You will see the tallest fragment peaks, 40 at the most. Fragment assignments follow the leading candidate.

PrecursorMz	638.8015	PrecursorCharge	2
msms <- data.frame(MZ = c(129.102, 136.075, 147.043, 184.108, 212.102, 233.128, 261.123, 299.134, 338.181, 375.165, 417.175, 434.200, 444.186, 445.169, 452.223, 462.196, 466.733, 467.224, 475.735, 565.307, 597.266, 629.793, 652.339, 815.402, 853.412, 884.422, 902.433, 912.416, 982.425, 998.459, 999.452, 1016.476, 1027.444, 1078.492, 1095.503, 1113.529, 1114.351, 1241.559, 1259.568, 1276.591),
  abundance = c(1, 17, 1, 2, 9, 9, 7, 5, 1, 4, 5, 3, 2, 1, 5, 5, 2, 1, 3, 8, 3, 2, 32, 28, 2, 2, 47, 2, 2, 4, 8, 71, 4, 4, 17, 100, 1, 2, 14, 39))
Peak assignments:
338.181 → y2 +RY
452.223 → y3 +N
565.307 → y4 +L
652.339 → y5 +S
815.402 → y6 +Y
902.433 → y7 +S
1016.476 → y8 +N
1113.529 → y9 +P
261.123 → b2 +YP
375.165 → b3 +N
462.196 → b4 +S
884.422 → y7-H2O
998.459 → y8-H2O
999.452 → y8-NH3
444.186 → b4-H2O
445.169 → b4-NH3
1078.492 → b9-NH3
233.128 → a2
434.200 → a4
629.793 → precursor-H2O²⁺
1276.591 → precursor
184.108 → internal PN-CO
212.102 → internal PN
299.134 → internal PNS
136.075 → Y immonium
Match: YPNSYSLNRY (almost certain, 99%)
Modifications: none
Monoisotopic mass: 1275.5884 Da
Cleavages seen: 8 of 9
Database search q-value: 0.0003
Measured neutral mass: 1275.588 Da
Order taken from the database: R9-Y10

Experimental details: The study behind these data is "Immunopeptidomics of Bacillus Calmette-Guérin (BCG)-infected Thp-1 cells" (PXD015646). Recorded for this sample: organism: Homo sapiens infected with Mycobacterium bovis BCG; strain: THP-1; material: macrophage-like cells (PMA-differentiated); treatment: infection with BCG-GFP; extract: HLA class I-bound peptides (W6/32 immunoprecipitation); fraction: pooled odd HPLC fractions. The workflow contained no protease digestion step. Which instrument? Orbitrap Fusion Lumos.